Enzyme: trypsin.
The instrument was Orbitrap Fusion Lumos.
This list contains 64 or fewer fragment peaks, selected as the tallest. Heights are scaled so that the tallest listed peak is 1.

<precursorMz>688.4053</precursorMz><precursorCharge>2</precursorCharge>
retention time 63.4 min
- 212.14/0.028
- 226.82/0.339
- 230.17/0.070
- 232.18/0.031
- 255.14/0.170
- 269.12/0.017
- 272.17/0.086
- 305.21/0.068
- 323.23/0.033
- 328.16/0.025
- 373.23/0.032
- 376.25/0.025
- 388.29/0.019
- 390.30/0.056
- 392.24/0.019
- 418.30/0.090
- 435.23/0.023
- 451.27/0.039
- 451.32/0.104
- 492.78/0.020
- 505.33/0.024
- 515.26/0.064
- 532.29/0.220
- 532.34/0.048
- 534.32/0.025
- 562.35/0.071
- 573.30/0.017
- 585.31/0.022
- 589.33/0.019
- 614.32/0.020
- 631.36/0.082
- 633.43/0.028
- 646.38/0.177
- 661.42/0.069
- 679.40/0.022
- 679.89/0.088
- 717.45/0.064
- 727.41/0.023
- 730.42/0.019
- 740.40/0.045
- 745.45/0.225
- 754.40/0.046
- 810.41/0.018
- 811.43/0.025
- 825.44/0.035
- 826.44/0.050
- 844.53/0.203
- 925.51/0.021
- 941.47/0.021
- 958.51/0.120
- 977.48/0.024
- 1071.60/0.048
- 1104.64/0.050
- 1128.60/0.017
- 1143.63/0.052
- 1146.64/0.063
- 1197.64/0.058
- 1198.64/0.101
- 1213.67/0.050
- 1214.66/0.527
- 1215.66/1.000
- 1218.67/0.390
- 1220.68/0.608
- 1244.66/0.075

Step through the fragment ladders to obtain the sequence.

A neutral mass of 1374.796 Da follows from the precursor at m/z 688.4053 with charge 2+.

y ions in order from the C-terminus, measured from water plus a proton (19.018):
y2 272.17: +253.15 = a mass that would fit P + R
y3 435.23: +163.06 = Y
y4 532.29: +97.06 = P
y5 631.36: +99.07 = V
y6 730.42: +99.06 = V
y8 958.51: +228.09 = a mass that would fit M + P, or N + N
Delta (MH+ - last y): 417.29 = L/I with the terminal +304.21

b ions in order from the N-terminus, measured from a proton (1.007):
b1 418.30: +417.29 = L/I with the terminal +304.21
b2 532.34: +114.04 = N
b3 646.38: +114.04 = N
b4 745.45: +99.07 = V
b5 844.53: +99.08 = V
b7 1104.64: +260.11 = a mass that would fit L/I + M(+15.99), or P + Y
Subtract the last b ion from the whole peptide (MH+, less water): 253.15 = a mass that would fit P + R

What the steps support is (+304.21)-LNNVVPY(253.15 Da); they leave the rest open. I and L are not distinguished.

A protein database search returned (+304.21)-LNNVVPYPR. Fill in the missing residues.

The gap of 253.15 is PR, calculated 253.154.
Its calculated mass is 1374.794 Da, and the precursor gives 1374.796.

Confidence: secure
Fragment matches: y2 (272.17), y3 (435.23), y4 (532.29), y5 (631.36), y6 (730.42), y8 (958.51), b1 (418.30), b2 (532.34), b3 (646.38), b4 (745.45), b5 (844.53), b7 (1104.64), y2-NH3 (255.14), y4-NH3 (515.26), y5-NH3 (614.32), y8-NH3 (941.47), a1 (390.30), a4 (717.45), p-H2O++ (679.40), p-NH3++ (679.89), int(NNV) (328.16), whole tag (305.21)